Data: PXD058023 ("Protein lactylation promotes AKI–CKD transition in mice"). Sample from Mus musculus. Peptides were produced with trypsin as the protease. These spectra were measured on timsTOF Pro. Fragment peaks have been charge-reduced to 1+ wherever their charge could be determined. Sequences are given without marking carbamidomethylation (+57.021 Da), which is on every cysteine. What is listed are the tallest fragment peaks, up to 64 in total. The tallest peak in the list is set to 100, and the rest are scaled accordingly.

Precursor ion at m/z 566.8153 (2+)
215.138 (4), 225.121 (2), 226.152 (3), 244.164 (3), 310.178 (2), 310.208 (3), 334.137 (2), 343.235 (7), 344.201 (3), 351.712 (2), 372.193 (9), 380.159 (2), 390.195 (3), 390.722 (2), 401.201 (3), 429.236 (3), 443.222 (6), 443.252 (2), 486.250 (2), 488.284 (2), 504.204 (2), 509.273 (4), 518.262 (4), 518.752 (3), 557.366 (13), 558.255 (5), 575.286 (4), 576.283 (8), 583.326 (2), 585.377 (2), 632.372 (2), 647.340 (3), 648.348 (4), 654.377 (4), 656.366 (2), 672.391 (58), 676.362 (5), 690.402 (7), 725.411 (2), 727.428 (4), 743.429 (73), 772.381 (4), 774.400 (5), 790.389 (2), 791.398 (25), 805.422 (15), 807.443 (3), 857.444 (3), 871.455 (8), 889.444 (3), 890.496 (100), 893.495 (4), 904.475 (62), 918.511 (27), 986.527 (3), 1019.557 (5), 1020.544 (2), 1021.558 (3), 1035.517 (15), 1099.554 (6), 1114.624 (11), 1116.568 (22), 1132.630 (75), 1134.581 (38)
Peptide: ELFADK(hib)VPK - 0.90
PTMs: hydroxyisobutyrylation on K6
Elemental formula: C53H85N11O16
Calculated mass: 1131.6176 Da
Explained intensity: 55%
Bond coverage: 7 of 8
Protein: Peptidyl-prolyl cis-trans isomerase A (Ppia, P17742)
Residues: 23-31
Precursor neutral mass: 1131.616 Da
Order not shown by the fragments: E1-L2
Fragment matches:
m/z 890.496: y7
m/z 1132.630: precursor
m/z 743.429: y6
m/z 672.391: y5
m/z 557.366: y4
m/z 372.193: b3-H2O
m/z 871.455: b7-H2O
m/z 343.235: y3
m/z 443.222: b4-H2O
m/z 558.255: b5-H2O
m/z 215.138: a2
m/z 654.377: y5-H2O
m/z 772.381: b6-H2O
m/z 401.201: internal ADK(hib)
m/z 986.527: b8
m/z 244.164: y2
m/z 429.236: internal DK(hib)V
m/z 390.195: b3
m/z 725.411: y6-H2O
m/z 225.121: b2-H2O
m/z 334.137: internal FAD
m/z 790.389: b6